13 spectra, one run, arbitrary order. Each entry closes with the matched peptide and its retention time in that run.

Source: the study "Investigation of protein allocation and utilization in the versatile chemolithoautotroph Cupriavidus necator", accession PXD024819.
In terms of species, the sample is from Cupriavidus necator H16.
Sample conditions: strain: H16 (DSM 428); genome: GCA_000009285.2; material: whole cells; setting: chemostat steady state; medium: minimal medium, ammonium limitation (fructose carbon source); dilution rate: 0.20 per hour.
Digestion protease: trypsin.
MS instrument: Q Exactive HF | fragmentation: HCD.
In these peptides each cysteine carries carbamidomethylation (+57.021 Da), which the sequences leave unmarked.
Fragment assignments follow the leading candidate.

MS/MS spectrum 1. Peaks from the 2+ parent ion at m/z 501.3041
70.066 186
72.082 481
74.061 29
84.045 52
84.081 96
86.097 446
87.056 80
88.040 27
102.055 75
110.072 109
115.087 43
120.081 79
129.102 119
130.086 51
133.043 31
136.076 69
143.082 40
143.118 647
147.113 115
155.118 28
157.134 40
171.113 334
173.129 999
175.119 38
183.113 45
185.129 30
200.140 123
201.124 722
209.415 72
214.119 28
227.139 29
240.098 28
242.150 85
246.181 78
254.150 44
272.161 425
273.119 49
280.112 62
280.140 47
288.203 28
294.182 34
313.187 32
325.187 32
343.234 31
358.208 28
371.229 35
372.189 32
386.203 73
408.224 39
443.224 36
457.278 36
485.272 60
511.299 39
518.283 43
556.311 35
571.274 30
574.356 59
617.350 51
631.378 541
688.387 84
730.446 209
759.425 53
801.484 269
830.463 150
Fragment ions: 173.129: a_2+; 201.124: b_2+; 631.378: y_7+; 72.082: imm V; 86.097: imm L/I; 272.161: b_3+; 801.484: y_9+; 730.446: y_8+; 129.102: y_1-H2O+; 147.113: y_1+; 84.081: imm K-NH3; 246.181: y_2+; 485.272: b_6+; 574.356: y_6+; 130.086: y_1-NH3+; 273.119: int. GGSA; 183.113: b_2-H2O+; 254.150: b_3-H2O+; 157.134: int. LA-CO; 457.278: a_6+; 371.229: b_4+; 343.234: a_4+; 185.129: int. LA; 214.119: int. VGG
Plausible peptides:
* SLAVGGSAIVK - 0.99
Further peaks fit a co-eluting peptide: AVAAAVEELK, 2+, precursor 500.79. Ions: 171.113: b_2+; 242.150: b_3+; 313.187: b_4+; 518.283: y_4+; 617.350: y_5+; 688.387: y_6+; 759.425: y_7+; 830.463: y_8+
Eluted at 31.9 min

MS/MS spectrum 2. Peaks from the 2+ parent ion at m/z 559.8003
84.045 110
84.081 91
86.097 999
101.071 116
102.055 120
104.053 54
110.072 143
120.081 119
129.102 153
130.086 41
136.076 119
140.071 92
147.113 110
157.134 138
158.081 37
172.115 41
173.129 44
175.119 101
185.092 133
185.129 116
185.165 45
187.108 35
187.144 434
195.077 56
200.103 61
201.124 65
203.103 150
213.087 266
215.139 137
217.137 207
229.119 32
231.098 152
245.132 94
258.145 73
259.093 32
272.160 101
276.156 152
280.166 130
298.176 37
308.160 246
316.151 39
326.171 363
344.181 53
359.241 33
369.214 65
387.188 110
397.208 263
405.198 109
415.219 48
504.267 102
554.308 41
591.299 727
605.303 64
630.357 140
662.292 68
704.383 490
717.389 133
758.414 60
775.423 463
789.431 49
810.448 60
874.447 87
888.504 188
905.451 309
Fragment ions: 86.097: imm L/I; 591.299: y_5+; 704.383: y_6+; 775.423: y_7+; 187.144: int. TL-CO; 326.171: b_3-H2O+; 213.087: b_2-H2O+; 397.208: b_4-H2O+; 888.504: y_8+; 129.102: y_1-H2O+; 276.156: y_2+; 231.098: b_2+; 203.103: a_2+; 157.134: int. LA-CO; 215.139: int. TL; 102.055: a_1+; 185.129: int. LA; 84.045: imm E-H2O; 387.188: y_3-H2O+; 147.113: y_1+; 405.198: y_3+; 504.267: y_4+; 272.160: int. AIS; 84.081: imm K-NH3; 258.145: y_2-H2O+; 201.124: int. IS; 344.181: b_3+; 415.219: b_4+; 173.129: int. IS-CO; 130.086: y_1-NH3+; 316.151: int. SVE; 187.108: int. SV; 259.093: int. EE; 229.119: int. VE
Plausible peptides:
* ETLAISVEEK - 0.99
Eluted at 33.9 min

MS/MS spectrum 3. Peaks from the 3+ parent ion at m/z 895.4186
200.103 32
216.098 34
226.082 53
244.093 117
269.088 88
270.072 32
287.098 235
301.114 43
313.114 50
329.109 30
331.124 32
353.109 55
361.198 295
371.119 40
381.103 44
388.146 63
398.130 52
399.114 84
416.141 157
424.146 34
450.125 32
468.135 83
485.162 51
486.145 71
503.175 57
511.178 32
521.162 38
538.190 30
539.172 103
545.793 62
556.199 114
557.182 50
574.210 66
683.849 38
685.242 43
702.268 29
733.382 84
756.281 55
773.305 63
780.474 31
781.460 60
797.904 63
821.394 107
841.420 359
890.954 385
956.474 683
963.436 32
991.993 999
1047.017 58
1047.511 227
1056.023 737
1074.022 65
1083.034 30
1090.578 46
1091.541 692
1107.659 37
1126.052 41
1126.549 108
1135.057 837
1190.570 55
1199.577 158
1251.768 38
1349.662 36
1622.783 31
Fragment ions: 991.993: y_16++; 1135.057: y_19++; 1056.023: y_17++; 1091.541: y_18++; 956.474: y_15++; 890.954: y_14++; 841.420: y_13++; 361.198: y_2+; 287.098: b_3+; 1047.511: y_17-NH3++; 1199.577: y_20++; 416.141: b_4+; 244.093: int. NE; 556.199: b_6-H2O+; 1126.549: y_19-NH3++; 821.394: y_6+; 269.088: b_3-H2O+; 399.114: b_4-NH3+; 733.382: y_11++; 486.145: b_5-NH3+; 574.210: b_6+; 797.904: y_12++; 388.146: a_4+; 773.305: b_8+; 545.793: y_8++; 1047.017: y_17-H2O++; 503.175: b_5+; 756.281: b_8-NH3+; 1190.570: y_20-H2O++; 226.082: int. NE-H2O; 398.130: b_4-H2O+; 485.162: b_5-H2O+; 313.114: int. NES-H2O; 557.182: b_6-NH3+; 1090.578: y_8+; 685.242: b_7-NH3+; 301.114: int. GNE; 1126.052: y_19-H2O++; 683.849: y_10++; 1349.662: y_10-NH3+; 216.098: int. NE-CO; 331.124: int. NES; 200.103: int. AQ; 270.072: b_3-NH3+; 1083.034: y_18-NH3++; 702.268: b_7+
Plausible peptides:
* DGNESAQAMVSEVFELRPSFEWR - 0.99
Eluted at 65.2 min

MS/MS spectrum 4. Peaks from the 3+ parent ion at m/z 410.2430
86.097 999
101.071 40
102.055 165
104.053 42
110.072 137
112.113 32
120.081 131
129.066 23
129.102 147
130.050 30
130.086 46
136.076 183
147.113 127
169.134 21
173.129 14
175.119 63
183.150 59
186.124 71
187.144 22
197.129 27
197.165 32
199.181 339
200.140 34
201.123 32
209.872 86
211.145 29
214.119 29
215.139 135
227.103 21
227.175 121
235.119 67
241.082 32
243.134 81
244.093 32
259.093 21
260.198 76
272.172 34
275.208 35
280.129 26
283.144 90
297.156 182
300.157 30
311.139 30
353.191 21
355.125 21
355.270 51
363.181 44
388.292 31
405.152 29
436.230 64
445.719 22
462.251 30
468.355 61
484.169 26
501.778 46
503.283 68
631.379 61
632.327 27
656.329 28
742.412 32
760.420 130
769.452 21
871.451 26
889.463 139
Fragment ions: 86.097: imm L/I; 199.181: a_2+; 102.055: imm E; 129.102: y_1-H2O+; 889.463: y_8+; 215.139: int. IE-CO; 760.420: y_7+; 147.113: y_1+; 227.175: b_2+; 243.134: int. IE; 436.230: y_8-H2O++; 631.379: y_6+; 501.778: y_9++; 130.086: y_1-NH3+; 101.071: int. GA-CO; 275.208: y_2+; 742.412: y_7-H2O+; 241.082: int. EE-H2O; 244.093: int. GAD; 388.292: y_3+; 300.157: int. ADI; 871.451: y_8-H2O+; 129.066: int. GA; 259.093: int. EE
Plausible peptides:
* LLIEEGADIKK - 0.99
Eluted at 32.5 min

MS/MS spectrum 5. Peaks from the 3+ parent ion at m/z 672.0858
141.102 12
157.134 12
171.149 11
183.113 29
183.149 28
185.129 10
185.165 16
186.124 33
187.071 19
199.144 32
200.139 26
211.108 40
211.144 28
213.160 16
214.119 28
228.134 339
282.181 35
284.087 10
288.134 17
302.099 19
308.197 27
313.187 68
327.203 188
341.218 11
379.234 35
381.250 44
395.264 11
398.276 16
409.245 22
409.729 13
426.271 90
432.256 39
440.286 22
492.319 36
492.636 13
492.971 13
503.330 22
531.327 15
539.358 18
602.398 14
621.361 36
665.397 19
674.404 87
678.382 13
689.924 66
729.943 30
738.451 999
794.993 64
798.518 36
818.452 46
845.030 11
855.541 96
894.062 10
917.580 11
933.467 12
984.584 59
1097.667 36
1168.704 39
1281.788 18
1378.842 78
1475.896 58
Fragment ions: 738.451: y_14++; 228.134: b_2+; 327.203: b_3+; 855.541: y_8+; 426.271: b_4+; 1378.842: y_13+; 313.187: int. NVV; 689.924: y_13++; 794.993: y_15++; 984.584: y_9+; 1475.896: y_14+; 211.108: b_2-NH3+; 1168.704: y_11+; 492.319: int. PPLAL; 1097.667: y_10+; 621.361: int. PPLALE; 798.518: y_7+; 379.234: int. PPLA; 282.181: int. PLA; 186.124: int. NV-CO; 199.144: int. VV; 729.943: y_14-NH3++; 183.149: int. IP-CO; 214.119: int. NV; 211.144: int. IP; 308.197: int. IPP; 200.139: a_2+; 409.245: b_4-NH3+; 503.330: y_4+; 187.071: int. EG; 539.358: b_5+; 1281.788: y_12+; 213.160: int. VI; 185.165: int. VI-CO; 398.276: a_4+; 602.398: y_5+; 157.134: int. LA-CO; 171.149: int. VV-CO; 917.580: b_9+; 395.264: int. PLAL; 185.129: int. LA; 894.062: y_17++
Plausible peptides:
* INVVIPPLALEGPVVSIRK - 0.99
Eluted at 57.4 min

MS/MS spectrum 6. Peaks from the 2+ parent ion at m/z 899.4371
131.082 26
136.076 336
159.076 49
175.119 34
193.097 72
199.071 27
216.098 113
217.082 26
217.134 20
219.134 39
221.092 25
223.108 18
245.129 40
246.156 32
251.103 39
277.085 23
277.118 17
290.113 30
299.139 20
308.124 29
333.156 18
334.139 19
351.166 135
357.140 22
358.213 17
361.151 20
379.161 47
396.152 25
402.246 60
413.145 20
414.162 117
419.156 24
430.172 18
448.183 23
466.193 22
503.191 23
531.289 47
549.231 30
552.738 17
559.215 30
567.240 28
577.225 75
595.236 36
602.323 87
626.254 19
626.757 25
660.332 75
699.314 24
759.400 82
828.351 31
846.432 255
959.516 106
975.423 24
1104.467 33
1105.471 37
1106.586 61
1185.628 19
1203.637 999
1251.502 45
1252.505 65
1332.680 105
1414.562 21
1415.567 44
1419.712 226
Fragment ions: 1203.637: y_11+; 136.076: imm Y; 846.432: y_8+; 1419.712: y_13+; 351.166: a_4+; 216.098: b_3+; 959.516: y_9+; 1332.680: y_12+; 602.323: y_11++; 759.400: y_7+; 577.225: b_6-H2O+; 660.332: y_6+; 193.097: int. GY-CO; 1106.586: y_10+; 402.246: y_4+; 159.076: b_2+; 531.289: y_5+; 379.161: b_4+; 245.129: int. PF; 251.103: int. YS; 595.236: b_6+; 175.119: y_1+; 246.156: y_2+; 290.113: int. GYS-H2O; 308.124: int. GYS; 567.240: a_6+; 199.071: int. SE-H2O; 217.082: int. SE; 131.082: a_2+; 221.092: int. GY; 448.183: b_5-H2O+; 466.193: b_5+; 217.134: int. PF-CO; 361.151: b_4-H2O+; 1185.628: y_11-H2O+; 223.108: int. YS-CO; 358.213: int. PFL
Plausible peptides:
* SAGYSEPFLSVEEGVAR - 0.99
Eluted at 48.3 min

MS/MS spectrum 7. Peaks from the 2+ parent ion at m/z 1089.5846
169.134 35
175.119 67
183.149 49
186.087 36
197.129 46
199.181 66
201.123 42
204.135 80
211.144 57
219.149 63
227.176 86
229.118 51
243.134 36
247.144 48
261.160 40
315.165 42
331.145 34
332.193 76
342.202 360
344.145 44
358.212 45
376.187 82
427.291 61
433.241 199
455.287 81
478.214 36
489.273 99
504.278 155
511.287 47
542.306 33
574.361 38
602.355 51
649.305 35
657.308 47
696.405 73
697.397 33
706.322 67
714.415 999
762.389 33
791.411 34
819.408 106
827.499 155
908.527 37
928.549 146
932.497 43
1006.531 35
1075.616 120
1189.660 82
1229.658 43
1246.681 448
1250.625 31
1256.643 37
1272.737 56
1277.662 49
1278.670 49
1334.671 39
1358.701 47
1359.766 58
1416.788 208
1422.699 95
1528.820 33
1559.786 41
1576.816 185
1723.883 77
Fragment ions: 714.415: y_7+; 1246.681: y_12+; 342.202: b_3+; 1416.788: y_14+; 433.241: y_4+; 1576.816: y_15+; 504.278: y_5+; 827.499: y_8+; 928.549: y_9+; 1075.616: y_10+; 819.408: b_7+; 489.273: int. LDLF; 227.176: b_2+; 1189.660: y_11+; 376.187: int. DLF; 455.287: b_4+; 204.135: y_2+; 1723.883: y_16+; 332.193: y_3+; 696.405: y_7-H2O+; 199.181: a_2+; 427.291: a_4+; 1359.766: y_13+; 211.144: int. LP; 229.118: int. LD; 602.355: b_5+; 183.149: int. LP-CO; 511.287: int. PLATQ; 1229.658: y_12-NH3+; 932.497: b_8+; 315.165: y_3-NH3+; 201.123: int. LD-CO; 1559.786: y_15-NH3+; 261.160: int. LF; 574.361: a_5+; 186.087: int. QG; 478.214: int. LFCG; 791.411: a_7+; 331.145: int. CGI; 762.389: b_6+; 1250.625: b_11+
Plausible peptides:
* LLDLFCGIGNFTLPLATQGK - 0.99
Eluted at 74.0 min

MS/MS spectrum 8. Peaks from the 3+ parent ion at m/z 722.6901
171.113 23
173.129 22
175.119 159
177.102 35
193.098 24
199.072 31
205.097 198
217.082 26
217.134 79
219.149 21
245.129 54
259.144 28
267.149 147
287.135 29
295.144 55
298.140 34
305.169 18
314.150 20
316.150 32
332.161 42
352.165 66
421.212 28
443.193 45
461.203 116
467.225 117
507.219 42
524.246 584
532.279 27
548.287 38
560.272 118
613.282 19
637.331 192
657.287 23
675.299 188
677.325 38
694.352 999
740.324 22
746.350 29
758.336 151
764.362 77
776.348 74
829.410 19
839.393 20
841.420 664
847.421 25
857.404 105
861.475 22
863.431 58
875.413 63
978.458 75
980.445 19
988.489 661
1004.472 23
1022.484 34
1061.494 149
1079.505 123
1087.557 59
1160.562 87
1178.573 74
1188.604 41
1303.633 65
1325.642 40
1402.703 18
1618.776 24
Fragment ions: 694.352: y_6+; 841.420: y_7+; 988.489: y_8+; 524.246: y_4+; 205.097: b_2+; 637.331: y_5+; 675.299: int. PFSEVD; 175.119: y_1+; 1061.494: b_10-H2O+; 267.149: int. FF-CO; 1079.505: b_10+; 560.272: int. PFSEV; 467.225: y_3+; 461.203: int. PFSE; 1160.562: b_11-H2O+; 217.134: int. PF-CO; 764.362: b_7+; 978.458: b_9+; 1178.573: b_11+; 352.165: int. FFG; 1303.633: y_11+; 1087.557: y_9+; 863.431: b_8+; 295.144: int. FF; 245.129: int. PF; 332.161: int. PFS; 507.219: y_4-NH3+; 1188.604: y_10+; 1325.642: b_12+; 548.287: b_5+; 677.325: y_6-NH3+; 177.102: a_2+; 298.140: int. SEV-H2O; 316.150: int. SEV; 199.072: int. SE-H2O; 287.135: y_2-NH3+; 746.350: b_7-H2O+; 421.212: y_7++; 217.082: int. SE; 1618.776: y_14+; 171.113: int. GI; 314.150: int. PFS-H2O; 1402.703: y_12+
Plausible peptides:
* FGVPFSEVDTVFFGIGYER - 0.99
Eluted at 72.2 min

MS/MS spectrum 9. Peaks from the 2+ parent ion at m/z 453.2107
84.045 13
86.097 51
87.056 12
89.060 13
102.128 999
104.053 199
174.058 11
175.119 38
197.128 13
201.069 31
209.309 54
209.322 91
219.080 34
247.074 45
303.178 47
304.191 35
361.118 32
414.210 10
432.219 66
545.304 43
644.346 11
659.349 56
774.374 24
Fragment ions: 104.053: imm M; 432.219: y_3+; 659.349: y_5+; 86.097: imm L/I; 303.178: y_2+; 247.074: b_2+; 545.304: y_4+; 175.119: y_1+; 219.080: a_2+; 361.118: b_3+; 774.374: y_6+; 84.045: imm E-H2O; 87.056: imm N; 414.210: y_3-H2O+
Plausible peptides:
* MDNIEQR - 0.99
Eluted at 17.3 min

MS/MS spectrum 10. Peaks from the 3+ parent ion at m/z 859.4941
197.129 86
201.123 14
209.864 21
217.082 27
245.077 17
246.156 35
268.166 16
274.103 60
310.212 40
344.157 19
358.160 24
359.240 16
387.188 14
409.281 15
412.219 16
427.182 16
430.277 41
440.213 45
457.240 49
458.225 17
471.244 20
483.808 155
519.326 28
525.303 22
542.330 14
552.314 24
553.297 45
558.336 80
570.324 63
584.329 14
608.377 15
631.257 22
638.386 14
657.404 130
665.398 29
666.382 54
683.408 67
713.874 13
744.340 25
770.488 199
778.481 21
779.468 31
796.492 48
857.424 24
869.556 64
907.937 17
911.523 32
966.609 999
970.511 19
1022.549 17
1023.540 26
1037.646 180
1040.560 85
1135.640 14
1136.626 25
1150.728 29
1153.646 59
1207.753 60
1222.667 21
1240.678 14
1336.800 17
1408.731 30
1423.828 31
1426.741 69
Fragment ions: 966.609: y_9+; 770.488: y_7+; 1037.646: y_10+; 483.808: y_9++; 657.404: y_6+; 197.129: int. PV; 1040.560: b_10+; 558.336: y_5+; 1426.741: b_14+; 683.408: b_7+; 869.556: y_8+; 570.324: b_6+; 274.103: int. SEG; 1207.753: y_12+; 1153.646: b_11+; 666.382: b_7-NH3+; 457.240: b_5+; 796.492: b_8+; 553.297: b_6-NH3+; 440.213: b_5-NH3+; 430.277: y_4+; 310.212: int. PVI; 246.156: y_2+; 911.523: b_9+; 779.468: b_8-NH3+; 1423.828: y_14+; 1408.731: b_14-H2O+; 1150.728: y_11+; 665.398: b_7-H2O+; 519.326: y_10++; 217.082: int. SE; 1023.540: b_10-NH3+; 1136.626: b_11-NH3+; 358.160: int. LDE; 552.314: b_6-H2O+; 1222.667: b_12-H2O+; 778.481: b_8-H2O+; 471.244: int. LLDE; 344.157: b_4+; 1336.800: y_13+; 1022.549: b_10-H2O+; 245.077: int. DE; 359.240: y_3+; 268.166: int. APV; 608.377: int. PVIVQA; 409.281: int. PVIV; 1135.640: b_11-H2O+; 201.123: int. IS; 1240.678: b_12+; 542.330: a_6+; 387.188: int. ISEG
Plausible peptides:
* TGANLLLLDEISEGLAPVIVQALAR - 0.99
Eluted at 86.4 min

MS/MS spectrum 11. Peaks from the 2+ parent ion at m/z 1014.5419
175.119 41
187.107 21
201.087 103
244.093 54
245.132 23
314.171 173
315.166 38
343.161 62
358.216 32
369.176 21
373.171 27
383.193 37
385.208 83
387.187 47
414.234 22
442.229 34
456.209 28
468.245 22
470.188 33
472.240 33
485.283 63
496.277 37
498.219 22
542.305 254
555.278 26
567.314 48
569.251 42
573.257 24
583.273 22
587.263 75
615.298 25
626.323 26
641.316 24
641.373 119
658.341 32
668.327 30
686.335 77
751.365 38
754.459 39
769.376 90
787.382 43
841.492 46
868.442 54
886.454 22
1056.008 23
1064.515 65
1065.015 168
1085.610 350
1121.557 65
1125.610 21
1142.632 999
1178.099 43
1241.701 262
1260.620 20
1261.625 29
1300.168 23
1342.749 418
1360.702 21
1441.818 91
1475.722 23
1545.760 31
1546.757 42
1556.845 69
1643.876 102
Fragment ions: 1142.632: y_11+; 1342.749: y_13+; 1085.610: y_10+; 1241.701: y_12+; 542.305: y_5+; 314.171: b_3+; 641.373: y_6+; 201.087: b_2+; 1643.876: y_16+; 1441.818: y_14+; 769.376: b_8-H2O+; 385.208: b_4+; 686.335: b_7+; 587.263: b_6+; 1556.845: y_15+; 485.283: y_4+; 868.442: b_9-H2O+; 387.187: int. LASD; 841.492: y_8+; 787.382: b_8+; 569.251: b_6-H2O+; 175.119: y_1+; 754.459: y_7+; 472.240: b_5+; 658.341: a_7+; 668.327: b_7-H2O+; 373.171: int. ASDV; 886.454: b_9+; 1125.610: y_11-NH3+
Plausible peptides:
* AELASDVTVGPFSIVGPNVR - 0.99
Eluted at 57.8 min

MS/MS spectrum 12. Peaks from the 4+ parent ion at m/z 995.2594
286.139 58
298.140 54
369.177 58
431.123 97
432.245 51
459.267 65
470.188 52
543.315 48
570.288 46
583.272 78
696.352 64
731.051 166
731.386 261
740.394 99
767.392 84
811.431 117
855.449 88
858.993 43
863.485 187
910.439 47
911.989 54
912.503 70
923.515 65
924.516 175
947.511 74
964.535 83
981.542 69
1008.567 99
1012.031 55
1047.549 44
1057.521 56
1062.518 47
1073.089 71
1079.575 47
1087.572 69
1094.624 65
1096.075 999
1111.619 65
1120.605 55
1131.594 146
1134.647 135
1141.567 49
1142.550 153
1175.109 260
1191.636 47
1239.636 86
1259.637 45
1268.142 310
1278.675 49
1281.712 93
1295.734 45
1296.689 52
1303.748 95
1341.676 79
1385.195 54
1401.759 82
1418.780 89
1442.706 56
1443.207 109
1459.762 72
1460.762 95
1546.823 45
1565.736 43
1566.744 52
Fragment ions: 1096.075: y_21++; 1268.142: y_25++; 731.386: y_21+++ 13C; 1175.109: y_23++; 863.485: y_9+; 924.516: b_10+; 731.051: y_21+++; 1131.594: y_22++; 1134.647: y_12+; 811.431: b_9+; 1443.207: y_28++ 13C; 740.394: b_8+; 1281.712: y_13+; 855.449: y_16++; 1239.636: y_24++; 964.535: y_10+; 1341.676: y_26++; 947.511: y_18++; 981.542: b_11+; 1087.572: y_21-NH3++; 1094.624: b_12+; 459.267: y_5+; 369.177: int. APAE; 286.139: int. VGE; 1442.706: y_28++; 1012.031: y_19++; 911.989: y_17++; 298.140: int. PAE; 1385.195: y_27++; 1296.689: b_14+; 432.245: y_9++; 1278.675: b_14-H2O+; 1191.636: b_13-H2O+; 570.288: b_6+; 1259.637: y_25-NH3++; 1546.823: y_15+; 1047.549: y_20++
Plausible peptides:
* GVVGEQGLALGIDSFGESAPAEALYQHFGLTPAHVAAAAR - 0.99
Eluted at 60.8 min

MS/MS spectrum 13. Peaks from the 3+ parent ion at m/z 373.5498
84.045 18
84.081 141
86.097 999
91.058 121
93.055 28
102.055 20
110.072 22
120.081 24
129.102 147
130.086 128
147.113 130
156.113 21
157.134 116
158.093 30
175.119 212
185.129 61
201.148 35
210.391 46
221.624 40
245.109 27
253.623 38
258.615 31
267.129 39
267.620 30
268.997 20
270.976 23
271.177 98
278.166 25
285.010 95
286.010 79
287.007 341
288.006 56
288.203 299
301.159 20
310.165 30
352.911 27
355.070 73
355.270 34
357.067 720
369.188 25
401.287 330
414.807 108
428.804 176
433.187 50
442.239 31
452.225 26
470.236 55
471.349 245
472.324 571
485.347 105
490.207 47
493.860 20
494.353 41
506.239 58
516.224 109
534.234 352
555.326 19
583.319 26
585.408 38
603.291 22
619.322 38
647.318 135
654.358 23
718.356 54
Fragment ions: 86.097: imm L/I; 472.324: y_4+; 534.234: b_4+; 401.287: y_3+; 288.203: y_2+; 175.119: y_1+; 647.318: b_5+; 157.134: int. LA-CO; 516.224: b_4-H2O+; 271.177: y_2-NH3+; 185.129: int. LA; 506.239: a_4+; 470.236: b_4-CH4SO+; 718.356: b_6+; 433.187: b_3+; 619.322: a_5+; 585.408: y_5+; 201.148: y_3++; 258.615: b_4-H2O++; 158.093: y_1-NH3+; 267.620: b_4++; 583.319: b_5-CH4SO+; 369.188: b_3-CH4SO+; 654.358: b_6-CH4SO+; 102.055: imm E; 84.045: imm E-H2O
Plausible peptides:
* M[Oxidation]RETLAILR - 0.99
Eluted at 30.0 min